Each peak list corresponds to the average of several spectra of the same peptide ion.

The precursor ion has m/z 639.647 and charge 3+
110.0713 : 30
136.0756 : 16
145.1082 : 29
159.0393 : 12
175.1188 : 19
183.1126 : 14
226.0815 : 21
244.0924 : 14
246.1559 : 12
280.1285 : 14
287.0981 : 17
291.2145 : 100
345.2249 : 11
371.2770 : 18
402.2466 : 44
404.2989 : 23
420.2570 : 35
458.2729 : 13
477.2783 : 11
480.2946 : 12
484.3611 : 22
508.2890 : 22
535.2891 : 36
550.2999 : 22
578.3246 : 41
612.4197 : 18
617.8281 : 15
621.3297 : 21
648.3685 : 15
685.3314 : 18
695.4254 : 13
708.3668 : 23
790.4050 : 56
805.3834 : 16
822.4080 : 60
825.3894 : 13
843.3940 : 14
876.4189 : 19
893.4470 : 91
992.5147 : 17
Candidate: (itraq4)-YVYDSAFHPDTGEK(itraq4) (confidence 99%)
Monoisotopic mass: 1915.9196 Da
Order not fixed by the main ion series: V2-D4, S5-A6, F7-H8, P9-D10
Matched peaks: 291.2145 y1, 420.2570 y2, 477.2783 y3, 578.3246 y4, 790.4050 y6, 805.3834 y13++, 685.3314 b4, 843.3940 b6, 402.2466 y2-H2O, 825.3894 b6-H2O, 110.0713 imm(H), 136.0756 imm(Y), 145.1082 tag ion

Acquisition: Organism(s): Plasmodium falciparum. Fragmentation was done with HCD.